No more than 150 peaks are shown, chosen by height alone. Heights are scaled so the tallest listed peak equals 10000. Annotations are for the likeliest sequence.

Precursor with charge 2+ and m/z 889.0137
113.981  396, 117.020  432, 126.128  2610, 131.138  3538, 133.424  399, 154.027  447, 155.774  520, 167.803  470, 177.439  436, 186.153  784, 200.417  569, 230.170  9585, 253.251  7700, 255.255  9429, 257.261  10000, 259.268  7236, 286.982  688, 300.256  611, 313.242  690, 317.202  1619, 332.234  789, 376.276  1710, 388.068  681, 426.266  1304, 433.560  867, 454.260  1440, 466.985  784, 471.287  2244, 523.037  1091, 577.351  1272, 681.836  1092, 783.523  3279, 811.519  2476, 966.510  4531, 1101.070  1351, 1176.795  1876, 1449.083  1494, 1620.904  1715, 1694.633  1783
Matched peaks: 230.170 whole tag, 966.510 y6, 131.138 reporter ion, 783.523 a3, 126.128 reporter ion, 811.519 b3, 376.276 y1, 317.202 b1, 454.260 b2, 426.266 a2, 577.351 y3
Candidate sequences: {"(tmt)-SHK(tmt)PEYSNK(tmt)": "98%"}
Theoretical neutral mass: 1776.0139 Da; Residues the ladder does not order: P4-Y6, S7-N8

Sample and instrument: The sample analysed here came from Lathyrus oleraceus subsp. oleraceus. The sample: material: seed protein isolate. Cleavage enzyme: trypsin. The mass spectrometer was Q Exactive.